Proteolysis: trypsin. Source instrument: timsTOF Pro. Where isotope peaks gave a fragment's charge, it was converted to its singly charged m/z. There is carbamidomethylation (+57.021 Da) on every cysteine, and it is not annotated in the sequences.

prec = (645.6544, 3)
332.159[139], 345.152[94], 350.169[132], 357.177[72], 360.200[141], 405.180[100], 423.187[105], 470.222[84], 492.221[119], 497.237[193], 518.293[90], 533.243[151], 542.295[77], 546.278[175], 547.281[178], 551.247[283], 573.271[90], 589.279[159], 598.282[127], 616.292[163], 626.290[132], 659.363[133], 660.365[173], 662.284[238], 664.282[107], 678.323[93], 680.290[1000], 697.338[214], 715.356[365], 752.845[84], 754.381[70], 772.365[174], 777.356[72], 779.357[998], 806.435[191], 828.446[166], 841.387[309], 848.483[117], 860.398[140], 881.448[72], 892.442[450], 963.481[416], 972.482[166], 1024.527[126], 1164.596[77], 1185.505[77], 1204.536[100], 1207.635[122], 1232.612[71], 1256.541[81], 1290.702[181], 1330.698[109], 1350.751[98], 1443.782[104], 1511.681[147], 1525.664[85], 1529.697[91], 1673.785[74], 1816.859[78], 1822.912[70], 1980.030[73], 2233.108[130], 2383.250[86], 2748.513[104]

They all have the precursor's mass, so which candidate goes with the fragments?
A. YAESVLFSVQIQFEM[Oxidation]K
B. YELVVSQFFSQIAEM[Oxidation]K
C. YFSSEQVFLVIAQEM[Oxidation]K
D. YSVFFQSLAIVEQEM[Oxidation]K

Best fit: D
Matched fragment ions of the b and y series: 1 for A, 1 for B, 3 for C and 10 for D.

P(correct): 0.99
Interpreted peaks:
m/z 423.19: y3
m/z 551.25: y4
m/z 680.29: y5
m/z 779.36: y6
m/z 892.44: y7
m/z 963.48: y8
m/z 350.17: b3
m/z 497.24: b4
m/z 772.37: b6
m/z 972.48: b8
m/z 405.18: y3-H2O
m/z 533.24: y4-H2O
m/z 616.29: y5-CH4SO
m/z 662.28: y5-H2O
m/z 715.36: y6-CH4SO
m/z 828.45: y7-CH4SO
m/z 332.16: b3-H2O
m/z 626.29: b5-H2O
m/z 841.39: b7-H2O
m/z 357.18: int. VEQ